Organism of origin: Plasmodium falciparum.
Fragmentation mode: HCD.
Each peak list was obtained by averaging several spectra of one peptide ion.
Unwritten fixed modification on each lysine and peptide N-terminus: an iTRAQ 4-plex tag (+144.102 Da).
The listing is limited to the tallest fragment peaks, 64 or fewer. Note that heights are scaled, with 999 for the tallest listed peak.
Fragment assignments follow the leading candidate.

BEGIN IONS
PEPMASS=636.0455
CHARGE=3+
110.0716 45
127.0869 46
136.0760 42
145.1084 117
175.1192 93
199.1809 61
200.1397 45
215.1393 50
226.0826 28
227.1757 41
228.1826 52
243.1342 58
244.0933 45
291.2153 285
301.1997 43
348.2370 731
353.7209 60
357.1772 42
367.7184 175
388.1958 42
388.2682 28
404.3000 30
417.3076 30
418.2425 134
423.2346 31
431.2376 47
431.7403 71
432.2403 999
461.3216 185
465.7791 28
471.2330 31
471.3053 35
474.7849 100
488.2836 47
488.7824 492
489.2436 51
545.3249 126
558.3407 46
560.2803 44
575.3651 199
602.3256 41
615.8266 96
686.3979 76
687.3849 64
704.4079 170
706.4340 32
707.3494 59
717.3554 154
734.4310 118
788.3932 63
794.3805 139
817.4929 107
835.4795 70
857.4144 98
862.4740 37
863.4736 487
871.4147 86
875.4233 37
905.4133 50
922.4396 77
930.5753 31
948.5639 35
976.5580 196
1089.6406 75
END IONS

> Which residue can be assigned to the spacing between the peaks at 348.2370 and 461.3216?
Gap 113.0846: leucine or isoleucine (L/I), residue mass 113.0841.

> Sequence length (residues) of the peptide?
The peptide has 13 residues.

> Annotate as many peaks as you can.
291.2153 y1 +K
348.2370 y2 +G
461.3216 y3 +I
575.3651 y4 +N
704.4079 y5 +E
817.4929 y6 +L
930.5753 y7 +L
417.3076 b1 +K
734.4310 b4 +TSE
367.7184 b4++
863.4736 b5 +E
432.2403 b5++
976.5580 b6 +I
488.7824 b6++
1089.6406 b7 +L
545.3249 b7++
558.3407 y4-NH3
686.3979 y5-H2O
687.3849 y5-NH3
423.2346 b5-H2O++
706.4340 a4
835.4795 a5
948.5639 a6
199.1809 int(IL-CO)
215.1393 int(EI-CO)
226.0826 int(EN-H2O)
227.1757 int(IL)
243.1342 int(EI)
244.0933 int(EN)
357.1772 int(LEN)
145.1084 intact tag

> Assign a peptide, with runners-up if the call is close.
1. KTSEEILLENIGK (prob. 99%)

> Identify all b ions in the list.
b1, b4, b5, b6 and b7.

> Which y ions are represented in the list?
y1, y2, y3, y4, y5, y6 and y7.